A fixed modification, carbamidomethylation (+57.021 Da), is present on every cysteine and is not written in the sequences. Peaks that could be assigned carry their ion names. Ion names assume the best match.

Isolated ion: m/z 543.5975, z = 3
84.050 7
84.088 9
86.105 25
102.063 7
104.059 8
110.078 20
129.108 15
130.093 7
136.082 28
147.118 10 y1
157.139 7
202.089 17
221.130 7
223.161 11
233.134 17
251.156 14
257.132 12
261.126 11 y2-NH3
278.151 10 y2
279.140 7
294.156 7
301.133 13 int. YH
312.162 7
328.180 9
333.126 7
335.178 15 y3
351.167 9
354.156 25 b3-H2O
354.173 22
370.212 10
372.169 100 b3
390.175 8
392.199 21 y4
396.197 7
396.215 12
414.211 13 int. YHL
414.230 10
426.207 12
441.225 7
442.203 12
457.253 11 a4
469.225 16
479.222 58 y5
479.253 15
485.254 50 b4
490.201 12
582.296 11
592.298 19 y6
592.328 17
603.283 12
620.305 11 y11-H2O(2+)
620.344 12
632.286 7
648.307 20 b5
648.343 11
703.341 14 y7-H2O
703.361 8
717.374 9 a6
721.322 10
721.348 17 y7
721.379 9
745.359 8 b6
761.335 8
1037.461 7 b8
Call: AYHLYPYELSGGMK, almost certain, 99%
PTMs: none
Monoisotopic mass: 1627.7705 Da
Precursor mass error: +0.1 ppm
Cleavages seen: 11 of 13
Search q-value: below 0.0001
Neutral mass: 1627.771 Da
Order not fixed by the main ion series: A1-H3

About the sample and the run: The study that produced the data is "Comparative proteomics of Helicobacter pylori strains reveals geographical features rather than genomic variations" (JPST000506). Cleavage enzyme: trypsin.